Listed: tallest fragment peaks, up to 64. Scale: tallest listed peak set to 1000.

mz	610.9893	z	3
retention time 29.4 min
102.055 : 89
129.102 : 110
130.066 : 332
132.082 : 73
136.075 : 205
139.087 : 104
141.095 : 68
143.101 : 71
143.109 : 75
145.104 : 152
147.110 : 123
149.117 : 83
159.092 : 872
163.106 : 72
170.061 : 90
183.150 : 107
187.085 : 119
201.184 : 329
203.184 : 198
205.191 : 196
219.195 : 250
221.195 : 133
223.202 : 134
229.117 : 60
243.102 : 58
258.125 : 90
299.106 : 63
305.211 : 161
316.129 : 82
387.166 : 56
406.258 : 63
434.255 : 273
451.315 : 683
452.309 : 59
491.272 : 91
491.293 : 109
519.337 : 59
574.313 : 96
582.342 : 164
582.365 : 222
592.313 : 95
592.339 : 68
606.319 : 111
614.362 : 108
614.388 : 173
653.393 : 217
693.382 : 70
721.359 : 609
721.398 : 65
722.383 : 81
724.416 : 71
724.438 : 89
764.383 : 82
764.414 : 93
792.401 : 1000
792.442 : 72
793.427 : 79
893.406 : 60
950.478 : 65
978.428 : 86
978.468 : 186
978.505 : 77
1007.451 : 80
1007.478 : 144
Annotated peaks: y(1) (451.315), y(2) (582.365), y(3) (653.393), y(4) (724.438), b(1) (434.255), b(2) (491.272), b(3) (592.313), b(4) (721.359), b(5) (792.401), b(6) (978.468), b(3)-H2O (574.313), a(1) (406.258), a(6) (950.478), internal-WE (316.129), internal-EAW (387.166), Imm-E (102.055), Imm-W (159.092), whole tag (305.211)
Candidates, best first: {"[+304.2054]-EGTEAWEAAMK[+304.2054]": 0.99}
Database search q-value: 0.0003; Precursor neutral mass: 1829.946 Da

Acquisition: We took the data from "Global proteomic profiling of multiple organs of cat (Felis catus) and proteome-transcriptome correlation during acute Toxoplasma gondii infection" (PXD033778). This sample is of Felis catus origin. Recorded for this sample: time: 7 days post-infection. The peptides result from digestion with trypsin. The data come from TripleTOF 5600.